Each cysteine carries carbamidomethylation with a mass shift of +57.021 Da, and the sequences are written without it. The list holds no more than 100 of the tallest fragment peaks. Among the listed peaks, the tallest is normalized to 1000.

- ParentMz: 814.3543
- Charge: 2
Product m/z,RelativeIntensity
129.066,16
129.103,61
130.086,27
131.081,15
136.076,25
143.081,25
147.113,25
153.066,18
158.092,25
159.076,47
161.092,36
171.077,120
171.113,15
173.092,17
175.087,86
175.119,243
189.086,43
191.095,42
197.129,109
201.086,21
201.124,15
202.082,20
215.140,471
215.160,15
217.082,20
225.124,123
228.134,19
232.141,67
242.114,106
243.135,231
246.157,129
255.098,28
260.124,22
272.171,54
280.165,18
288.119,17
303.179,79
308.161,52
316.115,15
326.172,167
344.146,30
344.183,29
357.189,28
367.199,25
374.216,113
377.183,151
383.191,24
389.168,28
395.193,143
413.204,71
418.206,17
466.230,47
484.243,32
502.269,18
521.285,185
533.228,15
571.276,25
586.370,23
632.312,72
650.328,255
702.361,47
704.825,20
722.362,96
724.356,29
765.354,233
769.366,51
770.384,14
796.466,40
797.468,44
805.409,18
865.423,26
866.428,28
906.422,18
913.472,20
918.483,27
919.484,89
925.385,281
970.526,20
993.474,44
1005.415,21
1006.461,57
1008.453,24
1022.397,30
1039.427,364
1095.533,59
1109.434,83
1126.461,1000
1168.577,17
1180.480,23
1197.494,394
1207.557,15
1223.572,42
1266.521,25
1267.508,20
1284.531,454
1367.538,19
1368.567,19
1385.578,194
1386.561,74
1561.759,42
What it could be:
* ELTSASNCDEFQAR [secure, 99%]
Chemical formula: C65H102N20O27S
Monoisotopic mass: 1626.6944 Da
Error: -0.2 ppm
Protein match: Serine--tRNA ligase (serS, A0ABY3Z2B6)
Neutral mass: 1626.694 Da
Order taken from the database: E1-L2
Annotated peaks: 175.119 y(1) +R, 246.157 y(2) +A, 374.216 y(3) +Q, 521.285 y(4) +F, 650.328 y(5) +E, 765.354 y(6) +D, 925.385 y(7) +C, 1039.427 y(8) +N, 1126.461 y(9) +S, 1197.494 y(10) +A, 1284.531 y(11) +S, 1385.578 y(12) +T, 243.135 b(2) +EL, 344.183 b(3) +T, 158.092 y(1)-17, 357.189 y(3)-17, 632.312 y(5)-18, 1022.397 y(8)-17, 1109.434 y(9)-17, 1180.480 y(10)-17, 1266.521 y(11)-18, 1267.508 y(11)-17, 225.124 b(2)-18, 326.172 b(3)-18, 413.204 b(4)-18, 484.243 b(5)-18, 571.276 b(6)-18, 215.140 a(2), 131.081 SA-28 internal, 159.076 SA internal, 161.092 TS-28 internal, 171.077 TS-18 internal, 189.086 TS internal, 202.082 SN internal, 242.114 TSA-18 internal, 260.124 TSA internal

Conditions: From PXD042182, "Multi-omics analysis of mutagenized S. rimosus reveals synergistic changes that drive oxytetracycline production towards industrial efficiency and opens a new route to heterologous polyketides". The sample material stems from Streptomyces rimosus subsp. rimosus. Proteolysis: trypsin. What were the spectra measured on? Q Exactive HF. Note that fragments of known charge are reported as if singly charged.